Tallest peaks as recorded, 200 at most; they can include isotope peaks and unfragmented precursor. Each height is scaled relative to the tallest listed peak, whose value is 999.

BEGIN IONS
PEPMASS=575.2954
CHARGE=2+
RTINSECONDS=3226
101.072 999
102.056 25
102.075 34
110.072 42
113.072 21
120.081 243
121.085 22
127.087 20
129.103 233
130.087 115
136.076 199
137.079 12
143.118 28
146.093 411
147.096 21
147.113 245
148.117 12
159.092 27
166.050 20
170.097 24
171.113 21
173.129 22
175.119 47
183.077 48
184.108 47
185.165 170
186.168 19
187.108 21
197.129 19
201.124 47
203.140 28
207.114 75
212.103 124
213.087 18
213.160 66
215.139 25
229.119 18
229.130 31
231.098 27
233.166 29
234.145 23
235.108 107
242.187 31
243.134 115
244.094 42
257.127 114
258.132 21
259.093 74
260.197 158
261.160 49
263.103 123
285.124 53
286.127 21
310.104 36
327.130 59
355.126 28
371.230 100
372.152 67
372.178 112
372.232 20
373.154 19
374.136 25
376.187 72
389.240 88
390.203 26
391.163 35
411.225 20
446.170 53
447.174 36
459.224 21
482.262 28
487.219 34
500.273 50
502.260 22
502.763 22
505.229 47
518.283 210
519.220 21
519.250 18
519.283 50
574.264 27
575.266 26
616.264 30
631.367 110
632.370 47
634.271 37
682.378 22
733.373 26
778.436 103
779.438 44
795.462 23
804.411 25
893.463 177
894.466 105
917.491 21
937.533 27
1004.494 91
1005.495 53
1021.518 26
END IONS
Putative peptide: (+57.02)-AQDFLEELK - 0.90
PTMs: carbamidomethylation on the N-terminus
Calculated mass: 1148.5714 Da
Backbone bonds with an ion: 8 of 8
From protein: Thrombospondin-4 (THBS4, F7E0P3)
Residues: 179-187
Species: Equus caballus
Measured neutral mass: 1148.576 Da
Peak assignments: a1 101.072, Imm-E 102.056, a1 isotope 102.075, Imm-F 120.081, Imm-F isotope 121.085, y1-H2O 129.103, y1-NH3 130.087, y1 147.113, y1 isotope 148.117, int. LE-CO 215.139, a2 229.130, int. EE-CO 231.098, int. FL-CO 233.166, int. DF-CO 235.108, y2-H2O 242.187, int. LE 243.134, int. QD 244.094, b2 257.127, b2 isotope 258.132, int. EE 259.093, y2 260.197, int. FL 261.160, int. DF 263.103, b3-NH3 355.126, y3-H2O 371.230, b3 372.152, int. LEE 372.178, y3-H2O isotope 372.232, b3 isotope 373.154, int. DFL 376.187, y3 389.240, int. FLE 390.203, int. QDF 391.163, y4-H2O 500.273, y8-H2O++ 502.260, y8-H2O++ isotope 502.763, int. DFLE 505.229, y4 518.283, b4 519.220, int. FLEE 519.250, y4 isotope 519.283, y5 631.367, y5 isotope 632.370, y6 778.436, y6 isotope 779.438, y7 893.463, y7 isotope 894.466, y8-NH3 1004.494, y8-NH3 isotope 1005.495, y8 1021.518

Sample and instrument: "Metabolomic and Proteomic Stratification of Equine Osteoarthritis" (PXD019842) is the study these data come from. Sample: Equus caballus. Synovial fluid from horses with varying osteoarthritis severity was analysed by label-free proteomics, both native and after ProteoMiner depletion. The study aims to find protein markers that stratify osteoarthritis severity. Conditions of this sample: material: synovial fluid; extract: ProteoMiner depleted. The proteins were cleaved with trypsin. The data come from Q Exactive.